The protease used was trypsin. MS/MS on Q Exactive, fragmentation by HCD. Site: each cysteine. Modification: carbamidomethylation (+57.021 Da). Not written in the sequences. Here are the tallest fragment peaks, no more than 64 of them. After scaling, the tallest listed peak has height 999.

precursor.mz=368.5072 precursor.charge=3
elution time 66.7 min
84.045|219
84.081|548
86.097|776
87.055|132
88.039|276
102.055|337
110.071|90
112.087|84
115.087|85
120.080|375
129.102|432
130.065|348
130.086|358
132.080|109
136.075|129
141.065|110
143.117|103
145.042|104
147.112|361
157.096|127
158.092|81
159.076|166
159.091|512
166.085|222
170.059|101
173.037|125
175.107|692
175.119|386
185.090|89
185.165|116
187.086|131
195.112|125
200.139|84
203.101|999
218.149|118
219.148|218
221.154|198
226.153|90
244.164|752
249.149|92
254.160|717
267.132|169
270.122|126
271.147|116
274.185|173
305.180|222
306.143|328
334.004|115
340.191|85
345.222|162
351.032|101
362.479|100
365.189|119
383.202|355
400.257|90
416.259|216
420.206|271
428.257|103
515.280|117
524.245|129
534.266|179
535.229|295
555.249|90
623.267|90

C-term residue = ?
Lysine, symbol K.

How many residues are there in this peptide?
Residue count: 9.

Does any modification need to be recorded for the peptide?
The answer is no.

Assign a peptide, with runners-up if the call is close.
RPEWDDSAK
Est. probability: 99%

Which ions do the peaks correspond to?
147.112 -> y1 +K; 218.149 -> y2 +A; 305.180 -> y3 +S; 420.206 -> y4 +D; 535.229 -> y5 +D; 254.160 -> b2 +RP; 383.202 -> b3 +E; 129.102 -> y1-H2O; 130.086 -> y1-NH3; 200.139 -> y2-H2O; 365.189 -> b3-H2O; 84.045 -> Imm-E-H2O; 84.081 -> Imm-K-NH3; 88.039 -> Imm-D; 102.055 -> Imm-E; 112.087 -> Imm-R-NH3; 159.091 -> Imm-W

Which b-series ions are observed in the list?
b2 and b3.

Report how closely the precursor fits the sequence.
Theoretical m/z = 368.5087, thus error = -4.1 ppm.

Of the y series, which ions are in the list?
y1, y2, y3, y4 and y5.